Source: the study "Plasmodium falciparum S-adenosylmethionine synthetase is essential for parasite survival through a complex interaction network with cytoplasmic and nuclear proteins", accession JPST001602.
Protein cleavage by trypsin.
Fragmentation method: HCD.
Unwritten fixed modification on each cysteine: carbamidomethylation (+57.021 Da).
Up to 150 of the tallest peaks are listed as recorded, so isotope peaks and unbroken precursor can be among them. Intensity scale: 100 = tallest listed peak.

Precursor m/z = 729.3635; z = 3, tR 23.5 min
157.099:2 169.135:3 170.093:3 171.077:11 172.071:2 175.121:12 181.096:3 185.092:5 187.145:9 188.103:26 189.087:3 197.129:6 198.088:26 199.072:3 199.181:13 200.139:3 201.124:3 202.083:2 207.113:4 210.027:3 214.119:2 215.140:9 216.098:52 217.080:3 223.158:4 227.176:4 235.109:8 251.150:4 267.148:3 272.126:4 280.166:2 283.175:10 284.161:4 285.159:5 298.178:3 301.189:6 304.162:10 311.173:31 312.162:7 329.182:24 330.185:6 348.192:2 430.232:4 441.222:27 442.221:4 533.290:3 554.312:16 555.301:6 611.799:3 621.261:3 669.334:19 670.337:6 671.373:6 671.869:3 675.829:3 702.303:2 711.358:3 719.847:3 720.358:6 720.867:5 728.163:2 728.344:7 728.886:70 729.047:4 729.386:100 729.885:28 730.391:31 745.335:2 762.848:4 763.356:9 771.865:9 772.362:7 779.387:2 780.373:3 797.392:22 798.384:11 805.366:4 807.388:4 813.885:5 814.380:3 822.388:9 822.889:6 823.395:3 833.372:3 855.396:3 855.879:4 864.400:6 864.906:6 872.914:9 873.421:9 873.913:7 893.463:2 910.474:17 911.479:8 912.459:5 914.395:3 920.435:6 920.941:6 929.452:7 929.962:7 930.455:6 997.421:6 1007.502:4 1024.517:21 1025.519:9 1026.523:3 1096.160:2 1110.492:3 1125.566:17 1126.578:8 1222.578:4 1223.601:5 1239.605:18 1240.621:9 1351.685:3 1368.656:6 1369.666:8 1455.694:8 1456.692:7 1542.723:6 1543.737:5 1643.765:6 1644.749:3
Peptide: NTIITTSSENTNLQDIHER (0.99)
PTMs: none
Molecular formula: C89H148N28O36
Mass error: +3.5 ppm
Backbone bonds with an ion: 17 of 18
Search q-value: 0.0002
Measured neutral mass: 2185.069 Da
Order taken from the database: N1-T2
Assignments:
internal-TS-H2O 171.077
y1 175.121
internal-TI-CO 187.145
a2 188.103
internal-TS 189.087
internal-TI-H2O 197.129
b2-H2O 198.088
b2-NH3 199.072
internal-II-CO 199.181
internal-TI 215.140
b2 216.098
internal-SE 217.080
internal-IH-CO 223.158
internal-II 227.176
internal-IH 251.150
a3 301.189
y2 304.162
b3-H2O 311.173
b3 329.182
b3 isotope 330.185
y3 441.222
y3 isotope 442.221
y4 554.312
y10-NH3++ 611.799
y5 669.334
y5 isotope 670.337
y11-H2O++ 675.829
y13-H2O++ 762.848
y13-NH3++ 763.356
y13++ 771.865
y13++ isotope 772.362
y6-H2O 779.387
y6-NH3 780.373
y6 797.392
y14++ 822.388
y14++ isotope 822.889
y14++ 2nd isotope 823.395
y15-NH3++ 864.400
y15-NH3++ isotope 864.906
y15++ 872.914
y15++ isotope 873.421
y7 910.474
y7 isotope 911.479
y16++ 929.452
y16++ isotope 929.962
y8-NH3 1007.502
y8 1024.517
y8 isotope 1025.519
y8 2nd isotope 1026.523
y9 1125.566
y9 isotope 1126.578
y10-NH3 1222.578
y10 1239.605
y11 1368.656
y11 isotope 1369.666
y12 1455.694
y12 isotope 1456.692
y13 1542.723
y13 isotope 1543.737
y14 1643.765